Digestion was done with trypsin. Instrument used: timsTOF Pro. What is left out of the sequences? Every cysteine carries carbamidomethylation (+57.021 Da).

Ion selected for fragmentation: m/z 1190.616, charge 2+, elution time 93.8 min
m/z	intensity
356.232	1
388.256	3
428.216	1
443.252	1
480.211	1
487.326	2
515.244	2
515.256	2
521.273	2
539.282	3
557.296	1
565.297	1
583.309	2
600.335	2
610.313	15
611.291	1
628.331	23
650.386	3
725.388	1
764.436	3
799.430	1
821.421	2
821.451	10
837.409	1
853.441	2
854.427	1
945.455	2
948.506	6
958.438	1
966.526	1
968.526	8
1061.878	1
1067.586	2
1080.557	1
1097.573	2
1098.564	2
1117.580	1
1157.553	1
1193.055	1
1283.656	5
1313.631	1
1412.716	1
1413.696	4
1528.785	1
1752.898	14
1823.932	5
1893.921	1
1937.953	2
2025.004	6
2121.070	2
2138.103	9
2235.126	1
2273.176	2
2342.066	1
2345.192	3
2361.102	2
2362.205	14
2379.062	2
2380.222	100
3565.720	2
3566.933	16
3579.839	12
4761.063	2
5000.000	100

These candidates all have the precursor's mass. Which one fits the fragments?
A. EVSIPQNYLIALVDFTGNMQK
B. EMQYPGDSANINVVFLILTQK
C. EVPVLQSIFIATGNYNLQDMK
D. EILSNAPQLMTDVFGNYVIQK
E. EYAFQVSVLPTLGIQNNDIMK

Answer: D

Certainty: confident
Peak annotations:
- 388.256: y3
- 487.326: y4
- 650.386: y5
- 764.436: y6
- 821.451: y7
- 968.526: y8
- 1067.586: y9
- 1283.656: y11
- 1752.898: y15
- 1823.932: y16
- 1937.953: y17
- 2025.004: y18
- 2138.103: y19
- 443.252: b4
- 557.296: b5
- 628.331: b6
- 725.388: b7
- 853.441: b8
- 966.526: b9
- 1097.573: b10
- 1313.631: b12
- 1412.716: b13
- 1893.921: b17
- 583.309: y10-NH3^2
- 2121.070: y19-NH3
- 1117.580: y20-NH3^2
- 539.282: b5-H2O
- 610.313: b6-H2O
- 948.506: b9-H2O
- 1080.557: b10-NH3
- 600.335: a6
- 2380.222: precursor